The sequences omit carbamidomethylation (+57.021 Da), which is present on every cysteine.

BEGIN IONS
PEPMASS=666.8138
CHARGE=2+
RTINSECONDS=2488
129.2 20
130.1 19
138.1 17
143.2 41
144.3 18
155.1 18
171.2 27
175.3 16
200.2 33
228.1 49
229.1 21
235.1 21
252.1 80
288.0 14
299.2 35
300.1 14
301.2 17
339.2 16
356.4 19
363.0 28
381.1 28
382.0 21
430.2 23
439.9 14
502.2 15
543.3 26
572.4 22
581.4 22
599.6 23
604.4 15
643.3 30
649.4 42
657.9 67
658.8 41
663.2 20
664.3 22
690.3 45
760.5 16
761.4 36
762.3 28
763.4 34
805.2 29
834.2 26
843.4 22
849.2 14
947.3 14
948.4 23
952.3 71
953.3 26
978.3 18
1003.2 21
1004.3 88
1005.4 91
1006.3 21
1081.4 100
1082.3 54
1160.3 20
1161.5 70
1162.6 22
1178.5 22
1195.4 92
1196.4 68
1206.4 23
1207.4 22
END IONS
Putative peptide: HNEFDFISGTR[+10.0083]
Chance of being right: 99%
Theoretical neutral mass: 1331.6134 Da; Precursor mass error: -0.3 ppm; Bonds covered: 7 of 10; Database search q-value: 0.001; Observed mass: 1331.613 Da; Stretches of unproven order: S8-R11
Marked peaks:
430.2 y4
543.3 y5
690.3 y6
805.2 y7
952.3 y8
1081.4 y9
1195.4 y10
252.1 b2
381.1 b3
643.3 b5
1178.5 y10-NH3
235.1 b2-NH3
363.0 b3-H2O
657.9 precursor-H2O^2+
953.3 y8 13C
1082.3 y9 13C
1196.4 y10 13C

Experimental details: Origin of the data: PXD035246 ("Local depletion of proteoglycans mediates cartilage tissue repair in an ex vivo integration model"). The sample analysed here came from Sus scrofa domesticus. Sample conditions: material: articular cartilage explant; medium: SILAC DMEM with 10% dialyzed FBS, heavy arginine and lysine. Proteins were subjected to digestion with trypsin. The peptide ions were fragmented by HCD; the mass spectrometer was Orbitrap Fusion Lumos. Fragment tolerance: 0.5 m/z.